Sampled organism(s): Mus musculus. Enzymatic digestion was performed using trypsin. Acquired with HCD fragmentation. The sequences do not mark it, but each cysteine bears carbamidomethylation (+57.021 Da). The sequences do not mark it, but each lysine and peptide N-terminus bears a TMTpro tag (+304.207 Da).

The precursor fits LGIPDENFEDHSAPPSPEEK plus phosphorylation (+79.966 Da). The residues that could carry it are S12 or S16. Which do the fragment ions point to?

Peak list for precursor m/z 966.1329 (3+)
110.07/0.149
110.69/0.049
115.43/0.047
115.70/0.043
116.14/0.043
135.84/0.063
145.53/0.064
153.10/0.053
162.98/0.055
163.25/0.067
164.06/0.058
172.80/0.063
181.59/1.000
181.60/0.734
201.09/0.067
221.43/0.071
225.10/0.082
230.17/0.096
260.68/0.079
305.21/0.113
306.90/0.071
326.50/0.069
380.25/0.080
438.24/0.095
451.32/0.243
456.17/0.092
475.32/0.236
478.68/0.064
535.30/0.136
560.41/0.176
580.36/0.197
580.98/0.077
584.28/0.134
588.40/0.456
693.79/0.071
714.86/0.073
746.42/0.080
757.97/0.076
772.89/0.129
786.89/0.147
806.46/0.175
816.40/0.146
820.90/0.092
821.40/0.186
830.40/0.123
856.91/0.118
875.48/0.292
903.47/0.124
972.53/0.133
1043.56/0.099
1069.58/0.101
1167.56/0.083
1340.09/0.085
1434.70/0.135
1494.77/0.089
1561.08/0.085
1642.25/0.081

What is seen for y7++ at 584.28 and y7 at 1167.56 fits S16 and does not fit S12. The modification sits at S16, so the peptide is LGIPDENFEDHSAPPS(ph)PEEK.

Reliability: high, 99%
Matched peaks: imm(H) = 110.07, internal HS = 225.10, tag ion = 305.21, y5-H3PO4++ = 438.24, y1 = 451.32, internal PDEN = 456.17, b2 = 475.32, y7-H3PO4++ = 535.30, a3 = 560.41, y2 = 580.36, y7++ = 584.28, b3 = 588.40, y4 = 806.46, b12-H2O++ = 820.90, b13-NH3++ = 856.91, y5-H3PO4 = 875.48, y6-H3PO4 = 972.53, b7 = 1043.56, y7-H3PO4 = 1069.58, y7 = 1167.56, b10 = 1434.70